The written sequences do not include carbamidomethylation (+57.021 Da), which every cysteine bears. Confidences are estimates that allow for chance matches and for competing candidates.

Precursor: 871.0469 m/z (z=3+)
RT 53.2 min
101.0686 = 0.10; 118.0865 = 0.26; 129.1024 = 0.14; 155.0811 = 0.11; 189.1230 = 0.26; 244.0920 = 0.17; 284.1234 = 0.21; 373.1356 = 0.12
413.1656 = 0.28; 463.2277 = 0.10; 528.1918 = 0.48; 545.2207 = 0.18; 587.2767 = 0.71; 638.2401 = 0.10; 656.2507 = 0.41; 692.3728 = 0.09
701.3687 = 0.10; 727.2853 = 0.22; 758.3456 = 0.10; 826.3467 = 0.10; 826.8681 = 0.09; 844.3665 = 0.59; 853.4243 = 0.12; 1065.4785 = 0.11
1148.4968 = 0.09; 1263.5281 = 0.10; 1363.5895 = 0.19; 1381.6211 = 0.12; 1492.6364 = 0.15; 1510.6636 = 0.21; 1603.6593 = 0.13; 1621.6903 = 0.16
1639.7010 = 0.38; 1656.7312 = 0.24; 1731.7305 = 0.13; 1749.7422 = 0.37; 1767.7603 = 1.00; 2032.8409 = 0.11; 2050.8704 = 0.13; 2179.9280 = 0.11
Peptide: DPIHKTDEETNTEEQPGEEDQAV
How sure: confident
Other possibilities: none found
Modifications: none
Elemental formula: C106H163N29O48
Theoretical neutral mass: 2610.1205 Da
Precursor mass error: -0.6 ppm
Intensity explained: 72%
Order taken from the database: D1-H4, K5-T6, D7-E9, T10-T12, P16-E18, D20-Q21
Explained peaks: {"y1": 118.0865, "y2": 189.1230, "y8": 844.3665, "b4": 463.2277, "b6": 692.3728, "b9": 1065.4785, "b12": 1381.6211, "b13": 1510.6636, "b14": 1639.7010, "b15": 1767.7603, "b18": 2050.8704, "b19": 2179.9280, "y8-H2O": 826.3467, "b11-NH3": 1263.5281, "b12-H2O": 1363.5895, "b13-H2O": 1492.6364, "b14-H2O": 1621.6903, "b15-H2O": 1749.7422, "b18-H2O": 2032.8409, "internal PG": 155.0811, "internal DQ": 244.0920, "internal PGE": 284.1234, "internal EDQ": 373.1356, "internal PGEE": 413.1656, "internal PGEED": 528.1918, "internal PGEEDQ": 656.2507}

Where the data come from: Sample from Mus musculus. These are peptides measured without any protease digest. The peptides were measured on Q Exactive.